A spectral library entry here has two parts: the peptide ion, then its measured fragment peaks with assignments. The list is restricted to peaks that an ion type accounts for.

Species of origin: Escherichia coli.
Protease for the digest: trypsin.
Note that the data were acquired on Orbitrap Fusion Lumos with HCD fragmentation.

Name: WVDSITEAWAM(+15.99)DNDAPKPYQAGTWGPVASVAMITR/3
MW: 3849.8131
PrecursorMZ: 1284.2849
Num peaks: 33
159.092 180 immonium W
258.161 289 a2
286.156 150 b2
401.183 123 b3
470.206 131 b4-H2O
488.216 117 b4
583.290 150 b5-H2O
777.431 120 y7
848.469 118 y8
902.429 197 b8
952.991 173 y18++
1044.591 301 y10
1065.565 310 y20++
1088.508 132 b9
1101.084 325 y21++
1101.605 471 y11
1215.620 134 y23++
1273.132 146 y24++
1278.614 515 p-NH3+++
1287.692 254 y12
1346.652 199 y25++
1347.152 397 y25++ isotope
1382.170 551 y26++
1445.765 191 y14
1475.210 484 y27++
1475.712 999 y27++ isotope
1510.728 288 y28++
1516.800 127 y15
1575.249 133 y29++
1575.749 287 y29++ isotope
1625.776 347 y30++
1626.277 907 y30++ isotope
1904.974 159 y18
Probability correct: 99%

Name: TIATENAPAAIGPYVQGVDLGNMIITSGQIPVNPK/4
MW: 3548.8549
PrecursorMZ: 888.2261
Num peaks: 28
187.145 111 a2
215.140 104 b2
244.166 384 y2
311.173 166 internal PVN
358.210 172 y3
545.274 114 internal PYVQG
554.332 999 y5
667.416 191 y6
683.338 170 b7-H2O
701.349 257 b7
795.475 119 y7
852.497 428 y8
869.440 93 b9
922.466 91 b10-H2O
939.529 340 y9
940.476 243 b10
977.031 102 y19++
1035.551 128 b11-H2O
1040.577 565 y10
1041.060 161 y20++
1053.561 506 b11
1110.582 266 b12
1153.661 465 y11
1220.653 121 y23++
1249.164 82 y24++
1266.746 117 y12
1370.698 72 b14
1469.766 70 b15
Probability correct: 99%

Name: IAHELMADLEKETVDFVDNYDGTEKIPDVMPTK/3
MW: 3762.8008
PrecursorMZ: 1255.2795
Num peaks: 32
322.188 235 b3
345.214 893 y3
451.231 356 b4
476.256 212 y4
564.315 367 b5
575.324 621 y5
658.351 401 y12++
695.356 281 b6
766.394 277 b7
787.404 893 y7
854.419 406 y15++
881.422 282 b8
900.489 198 y8
971.488 224 b17++
1035.001 378 y18++
1123.545 224 b10
1193.903 283 y31+++
1194.237 999 y31+++ isotope
1225.068 348 b21++
1249.274 541 p-H2O+++
1315.696 464 y12
1321.142 261 y23++
1432.674 251 b25++
1442.203 279 y25++
1489.213 675 b26++
1499.718 212 y26++
1535.235 284 y27++
1595.254 557 b28++
1600.756 355 y28++
1644.791 210 b29++
1695.827 280 b15
1710.308 591 b30++
Probability correct: 99%